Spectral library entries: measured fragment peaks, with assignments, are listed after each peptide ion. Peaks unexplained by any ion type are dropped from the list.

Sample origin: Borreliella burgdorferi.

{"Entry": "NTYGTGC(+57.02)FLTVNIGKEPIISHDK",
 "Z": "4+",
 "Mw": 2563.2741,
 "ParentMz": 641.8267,
 "moz": [120.08, 129.10, 136.08, 173.13, 186.12, 188.10, 193.10, 198.09, 201.12, 215.14, 216.10, 221.09, 262.14, 315.17, 399.20, 428.25, 486.23, 562.31, 599.32, 618.85, 675.88, 725.41, 736.27, 754.28, 775.93, 809.45, 832.48, 883.34, 884.34, 906.01, 920.49, 938.50, 1014.54, 1066.59, 1123.61, 1236.70, 1350.74],
 "rel": [98, 35, 85, 23, 17, 47, 44, 16, 15, 13, 42, 66, 15, 40, 19, 17, 49, 16, 39, 16, 57, 46, 19, 14, 99, 100, 46, 20, 19, 41, 19, 42, 21, 18, 98, 18, 26],
 "annotation": ["F immonium", "y1-H2O+", "Y immonium", "TV-CO internal", "GK internal", "a2+", "YG-CO internal", "b2-H2O+", "TV internal", "LT internal", "b2+", "YG internal", "y2+", "TVN internal", "y3+", "LTVN internal", "y4+", "y10++", "y5+", "y11++", "y12++", "y13++", "b7-H2O+", "b7+", "y14++", "y7+", "y15++", "b8-H2O+", "b8-NH3+", "y16++", "y8-H2O+", "y8+", "y18++", "y9+", "y10+", "y11+", "y12+"]}
Conf.: 99%

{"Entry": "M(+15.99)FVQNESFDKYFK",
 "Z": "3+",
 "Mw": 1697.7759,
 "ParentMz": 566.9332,
 "moz": [101.07, 102.06, 120.08, 129.10, 130.09, 136.08, 147.11, 219.15, 226.08, 228.13, 231.11, 244.09, 244.13, 247.15, 267.12, 294.18, 295.11, 330.18, 394.18, 424.22, 457.25, 458.24, 467.74, 523.25, 545.60, 554.26, 572.28, 585.34, 636.29, 644.30, 644.80, 653.31, 700.37, 701.32, 702.85, 788.36, 847.44, 934.47, 1063.51, 1160.52, 1177.55, 1288.59],
 "rel": [11, 41, 98, 100, 31, 32, 50, 12, 14, 17, 12, 9, 16, 9, 65, 32, 28, 28, 41, 10, 41, 30, 15, 12, 16, 20, 24, 32, 17, 19, 55, 10, 44, 14, 11, 14, 47, 63, 16, 11, 33, 10],
 "annotation": ["Q immonium", "E immonium", "F immonium", "y1-H2O+", "y1-NH3+", "Y immonium", "y1+", "FV-CO internal", "NE-H2O internal", "VQ internal", "b2-CH4SO+", "NE internal", "DK internal", "FV internal", "a2+", "y2+", "b2+", "b3-CH4SO+", "b3+", "y6++", "y3+", "b4-CH4SO+", "y7++", "y8-H2O++", "precursor-CH4SO+++", "FDKY internal", "b5-CH4SO+", "y4+", "b5+", "y10-H2O++", "y10-NH3++", "y10++", "y5+", "b6-CH4SO+", "y11++", "b7-CH4SO+", "y6+", "y7+", "y8+", "y9-NH3+", "y9+", "y10-NH3+"]}
Conf.: 99%

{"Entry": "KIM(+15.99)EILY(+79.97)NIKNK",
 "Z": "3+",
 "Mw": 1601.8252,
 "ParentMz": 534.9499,
 "moz": [102.05, 129.10, 130.09, 147.11, 244.13, 261.16, 308.69, 389.25, 502.34, 529.28, 599.35, 616.38, 729.37, 737.87, 987.46, 1101.51],
 "rel": [41, 100, 14, 21, 8, 31, 10, 25, 18, 27, 12, 31, 10, 24, 10, 12],
 "annotation": ["E immonium", "y1-H2O+", "y1-NH3+", "y1+", "y2-NH3+", "y2+", "y5++", "y3+", "y4+", "precursor-NH3+++", "y5-NH3+", "y5+", "y11-NH3++", "y11++", "b7+", "b8+"]}
Conf.: 99%